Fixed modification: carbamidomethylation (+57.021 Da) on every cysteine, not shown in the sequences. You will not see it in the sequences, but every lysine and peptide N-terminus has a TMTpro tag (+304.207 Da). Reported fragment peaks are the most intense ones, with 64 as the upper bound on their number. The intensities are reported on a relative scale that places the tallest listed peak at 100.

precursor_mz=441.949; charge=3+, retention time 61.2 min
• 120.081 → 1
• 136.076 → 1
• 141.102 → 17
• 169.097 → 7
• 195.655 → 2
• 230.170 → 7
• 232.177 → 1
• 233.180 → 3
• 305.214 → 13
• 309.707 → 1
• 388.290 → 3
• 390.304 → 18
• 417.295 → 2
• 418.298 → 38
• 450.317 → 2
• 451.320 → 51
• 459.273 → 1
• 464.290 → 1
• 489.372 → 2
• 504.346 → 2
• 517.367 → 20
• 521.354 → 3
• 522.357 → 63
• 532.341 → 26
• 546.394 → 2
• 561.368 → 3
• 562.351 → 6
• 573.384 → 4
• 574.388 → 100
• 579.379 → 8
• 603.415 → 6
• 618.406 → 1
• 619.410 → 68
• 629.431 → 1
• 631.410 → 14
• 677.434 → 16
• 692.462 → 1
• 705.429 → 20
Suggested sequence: LVGMPAK - 99%
Modifications: only the fixed ones
Explained intensity: 81%
Cleavages seen: 6 of 6
Protein: Stress-70 protein, mitochondrial (Hspa9, P48721)
Species: Rattus norvegicus
Neutral mass: 1322.825 Da
Order not shown by the fragments: none
Assignments: 451.320 [y1]; 522.357 [y2]; 619.410 [y3]; 418.298 [b1]; 517.367 [b2]; 574.388 [b3]; 705.429 [b4]; 504.346 [y2-H2O]; 390.304 [a1]; 489.372 [a2]; 546.394 [a3]; 677.434 [a4]; 141.102 [int PA-CO]; 169.097 [int PA]; 305.214 [cleaved tag]

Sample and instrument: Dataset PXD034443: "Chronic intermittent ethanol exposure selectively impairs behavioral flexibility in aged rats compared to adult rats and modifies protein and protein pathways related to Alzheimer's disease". The sample analysed here came from Rattus norvegicus. Recorded for this sample: material: hippocampus; time: young adult (8 weeks old at start); tmt mix: ethanol gavage and water gavage rats; fraction: 19. Proteins were proteolysed with trypsin. Acquisition was done on Q Exactive HF.